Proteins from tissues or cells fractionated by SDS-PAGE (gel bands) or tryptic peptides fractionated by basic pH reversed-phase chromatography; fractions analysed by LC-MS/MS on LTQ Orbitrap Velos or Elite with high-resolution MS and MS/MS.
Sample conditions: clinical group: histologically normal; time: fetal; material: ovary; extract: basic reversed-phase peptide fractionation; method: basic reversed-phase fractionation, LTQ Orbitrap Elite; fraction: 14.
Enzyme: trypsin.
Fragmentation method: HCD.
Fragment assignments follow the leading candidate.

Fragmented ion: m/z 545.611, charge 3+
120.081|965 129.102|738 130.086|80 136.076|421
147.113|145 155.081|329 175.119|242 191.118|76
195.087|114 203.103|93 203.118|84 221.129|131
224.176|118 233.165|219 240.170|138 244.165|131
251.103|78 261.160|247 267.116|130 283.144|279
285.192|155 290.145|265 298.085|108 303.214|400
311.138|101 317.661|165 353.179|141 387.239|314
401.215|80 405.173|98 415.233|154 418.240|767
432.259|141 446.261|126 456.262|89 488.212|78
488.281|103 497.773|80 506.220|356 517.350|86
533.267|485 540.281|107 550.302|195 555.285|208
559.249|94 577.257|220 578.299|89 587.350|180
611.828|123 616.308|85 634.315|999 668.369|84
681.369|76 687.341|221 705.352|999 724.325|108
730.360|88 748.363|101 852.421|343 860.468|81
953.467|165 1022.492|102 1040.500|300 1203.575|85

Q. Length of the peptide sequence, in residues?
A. 13 amino acid residues.

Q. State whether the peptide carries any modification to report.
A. Yes (carbamylation on the N-terminus).

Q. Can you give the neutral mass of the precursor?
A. 1633.811 Da, calculated as (m/z − 1.00728) × 3.

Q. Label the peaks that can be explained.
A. 120.081 is imm(F), 129.102 is y1-H2O, 130.086 is y1-NH3, 136.076 is imm(Y), 147.113 is y1, 233.165 is int. LF-CO, 251.103 is int. YS, 261.160 is int. LF, 283.144 is int. FY-CO, 285.192 is b2, 303.214 is y2, 311.138 is int. FY, 317.661 is y5²⁺, 353.179 is y6²⁺, 401.215 is y3-NH3, 415.233 is b3-NH3, 418.240 is y3, 432.259 is b3, 488.212 is int. TDDR, 533.267 is y4, 578.299 is b4-NH3, 616.308 is y5-H2O, 634.315 is y5, 687.341 is y6-H2O, 705.352 is y6, 852.421 is y7, 953.467 is y8, 1022.492 is y9-H2O, 1040.500 is y9

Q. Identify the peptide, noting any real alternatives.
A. [+43.0058]-KLFYSTFATDDRK (99%)